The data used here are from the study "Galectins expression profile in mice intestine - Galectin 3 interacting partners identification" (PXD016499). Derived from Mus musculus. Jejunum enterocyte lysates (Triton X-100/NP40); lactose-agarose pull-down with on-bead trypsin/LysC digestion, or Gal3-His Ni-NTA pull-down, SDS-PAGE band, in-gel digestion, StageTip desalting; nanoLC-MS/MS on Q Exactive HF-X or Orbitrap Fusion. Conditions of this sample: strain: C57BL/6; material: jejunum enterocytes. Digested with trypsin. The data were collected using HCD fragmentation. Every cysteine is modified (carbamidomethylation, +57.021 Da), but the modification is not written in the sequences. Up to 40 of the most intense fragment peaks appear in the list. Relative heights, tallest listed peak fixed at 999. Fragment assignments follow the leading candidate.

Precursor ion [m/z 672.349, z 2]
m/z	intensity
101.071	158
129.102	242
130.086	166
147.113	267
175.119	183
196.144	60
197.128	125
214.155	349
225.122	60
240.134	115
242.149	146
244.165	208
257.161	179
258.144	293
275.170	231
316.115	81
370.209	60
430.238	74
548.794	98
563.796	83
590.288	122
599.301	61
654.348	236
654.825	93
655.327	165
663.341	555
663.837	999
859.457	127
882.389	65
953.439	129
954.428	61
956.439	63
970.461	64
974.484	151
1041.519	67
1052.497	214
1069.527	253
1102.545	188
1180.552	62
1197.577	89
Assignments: 147.113 is y1+ +K; 275.170 is y2+ +Q; 859.457 is y7+; 430.238 is y7++; 974.484 is y8+ +D; 1102.545 is y9+ +Q; 242.149 is b2+ +QL; 370.209 is b3+ +Q; 970.461 is b8+; 1069.527 is b9+ +V; 1197.577 is b10+ +Q; 599.301 is b10++; 129.102 is y1-H2O+; 130.086 is y1-NH3+; 257.161 is y2-H2O+; 258.144 is y2-NH3+; 225.122 is b2-NH3+; 882.389 is b7-NH3+; 953.439 is b8-NH3+; 1052.497 is b9-NH3+; 1180.552 is b10-NH3+; 590.288 is b10-H2O++; 101.071 is a1+; 214.155 is a2+; 663.341 is prec-H2O++; 663.837 is prec-NH3++
Candidate sequences:
* QLQDEREAVQK	0.99
Modified residues: none
Elemental formula: C55H94N18O21
Calculated mass: 1342.6841 Da
Measured neutral mass: 1342.683 Da